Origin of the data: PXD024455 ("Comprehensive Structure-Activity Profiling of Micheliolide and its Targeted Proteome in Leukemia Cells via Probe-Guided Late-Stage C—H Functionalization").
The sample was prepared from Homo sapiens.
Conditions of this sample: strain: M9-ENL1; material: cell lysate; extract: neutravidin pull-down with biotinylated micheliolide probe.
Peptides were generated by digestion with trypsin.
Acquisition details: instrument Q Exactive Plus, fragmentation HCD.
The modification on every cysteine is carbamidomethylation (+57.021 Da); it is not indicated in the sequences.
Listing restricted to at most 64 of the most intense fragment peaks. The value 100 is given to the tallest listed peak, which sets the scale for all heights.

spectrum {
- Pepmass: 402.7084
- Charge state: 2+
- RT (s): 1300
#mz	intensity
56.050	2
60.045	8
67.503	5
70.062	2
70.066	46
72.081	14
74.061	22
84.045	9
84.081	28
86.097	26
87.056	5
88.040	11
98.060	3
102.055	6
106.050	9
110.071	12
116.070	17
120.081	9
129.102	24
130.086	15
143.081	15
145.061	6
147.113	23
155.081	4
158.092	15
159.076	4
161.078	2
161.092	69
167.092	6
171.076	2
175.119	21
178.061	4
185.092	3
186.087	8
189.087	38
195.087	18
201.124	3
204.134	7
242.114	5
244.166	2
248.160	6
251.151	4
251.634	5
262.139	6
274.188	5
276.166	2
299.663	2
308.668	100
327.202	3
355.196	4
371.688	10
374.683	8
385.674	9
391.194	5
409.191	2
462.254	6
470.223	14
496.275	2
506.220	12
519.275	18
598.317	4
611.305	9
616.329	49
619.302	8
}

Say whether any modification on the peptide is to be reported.
No, nothing to report.

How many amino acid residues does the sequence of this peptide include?
8 residues long.

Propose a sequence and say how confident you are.
TSPGSLDK
Posterior probability: 99%

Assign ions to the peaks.
- Imm-S, 60.05
- Imm-P, 70.07
- a1, 74.06
- Imm-K-NH3, 84.08
- Imm-L/I, 86.10
- Imm-D, 88.04
- y1-H2O, 129.10
- y1-NH3, 130.09
- internal GS, 145.06
- y1, 147.11
- internal PG, 155.08
- a2, 161.09
- b2-H2O, 171.08
- internal SP, 185.09
- b2, 189.09
- internal SL, 201.12
- internal SPG, 242.11
- y2, 262.14
- y6-H2O²⁺, 299.66
- y6²⁺, 308.67
- internal PGSL, 355.20
- y4, 462.25
- internal PGSLD, 470.22
- y5, 519.28
- y6-H2O, 598.32
- y6, 616.33

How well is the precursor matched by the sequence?
Using the theoretical m/z of 402.7085, one obtains an error of -0.3 ppm.

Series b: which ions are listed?
b2.

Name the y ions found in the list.
y1, y2, y4, y5 and y6.

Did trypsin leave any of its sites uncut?
There are none.